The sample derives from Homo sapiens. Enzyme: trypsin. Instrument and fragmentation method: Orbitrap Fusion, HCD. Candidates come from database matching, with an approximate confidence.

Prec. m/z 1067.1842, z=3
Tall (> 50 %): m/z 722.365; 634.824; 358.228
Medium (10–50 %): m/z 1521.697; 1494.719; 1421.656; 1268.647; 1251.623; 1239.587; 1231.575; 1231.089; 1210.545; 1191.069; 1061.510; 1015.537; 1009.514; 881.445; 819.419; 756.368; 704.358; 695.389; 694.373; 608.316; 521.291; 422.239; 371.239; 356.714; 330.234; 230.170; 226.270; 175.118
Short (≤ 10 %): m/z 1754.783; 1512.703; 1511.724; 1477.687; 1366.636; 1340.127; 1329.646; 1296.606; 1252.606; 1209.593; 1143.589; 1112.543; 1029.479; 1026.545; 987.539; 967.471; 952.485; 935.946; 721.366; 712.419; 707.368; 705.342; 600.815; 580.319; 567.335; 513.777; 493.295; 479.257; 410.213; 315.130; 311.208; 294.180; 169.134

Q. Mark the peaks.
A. [(175.118, "y(1)"), (230.170, "tag ion"), (294.180, "internal-PPV"), (315.130, "internal-QGE"), (330.234, "a(1)"), (356.714, "y(6)^2"), (358.228, "b(1)"), (371.239, "y(3)"), (422.239, "internal-PPVQ"), (479.257, "internal-PPVQG"), (493.295, "a(2)"), (513.777, "y(10)^2"), (521.291, "b(2)"), (567.335, "y(5)-NH3"), (608.316, "b(3)"), (634.824, "y(12)^2"), (694.373, "a(4)"), (695.389, "y(6)-NH3"), (704.358, "b(4)-H2O"), (705.342, "b(4)-NH3"), (712.419, "y(6)"), (722.365, "b(4)"), (756.368, "y(15)^2"), (819.419, "b(5)"), (935.946, "y(18)^2"), (952.485, "y(9)-NH3"), (987.539, "a(7)"), (1009.514, "y(10)-NH3"), (1015.537, "b(7)"), (1026.545, "y(10)"), (1061.510, "precursor-NH3^3"), (1143.589, "b(8)"), (1191.069, "y(23)^2"), (1239.587, "y(24)^2"), (1251.623, "y(12)-NH3"), (1268.647, "y(12)"), (1296.606, "y(25)^2"), (1329.646, "b(10)"), (1340.127, "y(26)^2"), (1366.636, "y(13)-NH3"), (1421.656, "y(27)^2"), (1511.724, "y(15)"), (1754.783, "y(17)-NH3")]

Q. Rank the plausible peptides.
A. (tmt)-QYSNPPVQGEVMEGADNQGAGEQGRPVR, probability 99%